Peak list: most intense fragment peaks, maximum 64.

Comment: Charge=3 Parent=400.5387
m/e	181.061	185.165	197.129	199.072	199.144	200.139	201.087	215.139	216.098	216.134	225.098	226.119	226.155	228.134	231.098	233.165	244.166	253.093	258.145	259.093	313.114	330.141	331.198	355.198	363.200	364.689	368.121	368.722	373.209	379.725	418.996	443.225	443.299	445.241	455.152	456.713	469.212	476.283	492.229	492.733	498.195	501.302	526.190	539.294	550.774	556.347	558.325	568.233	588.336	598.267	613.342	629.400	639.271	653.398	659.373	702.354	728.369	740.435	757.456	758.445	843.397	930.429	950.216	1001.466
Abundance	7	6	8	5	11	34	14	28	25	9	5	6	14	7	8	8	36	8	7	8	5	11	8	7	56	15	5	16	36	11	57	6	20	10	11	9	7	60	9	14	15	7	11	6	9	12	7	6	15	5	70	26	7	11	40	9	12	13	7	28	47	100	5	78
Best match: VVASDDHISTR (almost certain)
Modified residues: none
Chemical formula: C49H82N16O19
Calculated monoisotopic mass: 1198.5942 Da
Error: +0.0 ppm
Cleavages seen: 8 of 10
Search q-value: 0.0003
From protein: ARF guanine-nucleotide exchange factor 2 (GEA2, P39993)
Residues: 826-836
Specificity: one end was not made by the enzyme
Ion assignments: 930.429 (y8); 1001.466 (y9); 613.342 (y5); 476.283 (y4); 363.200 (y3); 843.397 (y7); 364.689 (y6++); 728.369 (y6); 199.144 (b2); 455.152 (internal SDDH); 550.774 (y10++); 456.713 (y8-H2O++); 492.229 (y9-H2O++); 253.093 (internal DH); 258.145 (internal VAS); 368.121 (internal DDH); 225.098 (internal DH-CO)

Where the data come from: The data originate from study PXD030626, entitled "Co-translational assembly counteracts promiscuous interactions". Sample origin: Saccharomyces cerevisiae. Sample details: material: affinity pull-down eluate. Proteolysis: trypsin. Acquired on Orbitrap Fusion Lumos. These are deconvoluted peaks, so an ion of higher charge, the precursor included, can appear at its 1+ m/z.